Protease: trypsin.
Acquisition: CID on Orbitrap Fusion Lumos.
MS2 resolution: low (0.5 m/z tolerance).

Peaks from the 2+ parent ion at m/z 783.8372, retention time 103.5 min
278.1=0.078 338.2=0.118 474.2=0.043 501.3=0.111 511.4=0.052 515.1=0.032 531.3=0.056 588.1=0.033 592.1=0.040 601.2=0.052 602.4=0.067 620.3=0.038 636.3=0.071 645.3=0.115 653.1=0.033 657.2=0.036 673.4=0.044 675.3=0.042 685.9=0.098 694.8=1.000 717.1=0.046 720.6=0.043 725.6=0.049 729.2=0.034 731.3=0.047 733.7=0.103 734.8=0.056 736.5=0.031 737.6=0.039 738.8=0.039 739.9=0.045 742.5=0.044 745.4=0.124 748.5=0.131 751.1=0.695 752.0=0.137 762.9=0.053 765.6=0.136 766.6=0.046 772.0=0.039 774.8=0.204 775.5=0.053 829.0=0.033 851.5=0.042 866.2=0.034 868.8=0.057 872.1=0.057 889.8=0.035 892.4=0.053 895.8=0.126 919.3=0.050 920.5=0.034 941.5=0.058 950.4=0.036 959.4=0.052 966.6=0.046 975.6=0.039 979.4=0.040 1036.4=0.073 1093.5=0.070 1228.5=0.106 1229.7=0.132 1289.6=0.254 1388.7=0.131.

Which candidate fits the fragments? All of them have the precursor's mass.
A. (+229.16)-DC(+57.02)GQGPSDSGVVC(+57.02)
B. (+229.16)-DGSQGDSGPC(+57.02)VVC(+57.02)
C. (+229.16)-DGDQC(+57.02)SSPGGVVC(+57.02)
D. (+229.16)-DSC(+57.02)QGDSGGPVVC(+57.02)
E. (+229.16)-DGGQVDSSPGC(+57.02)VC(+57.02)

Answer: D

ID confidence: 0.99
Peaks accounted for: [(278.1, "y2 +VC(+57.02)"), (474.2, "y4 +PV"), (531.3, "y5 +G"), (675.3, "y7 +SG"), (892.4, "b6"), (979.4, "b7 +S"), (1036.4, "b8 +G"), (1093.5, "b9 +G"), (1289.6, "b11 +PV"), (1388.7, "b12 +V"), (774.8, "precursor-H2O^2")]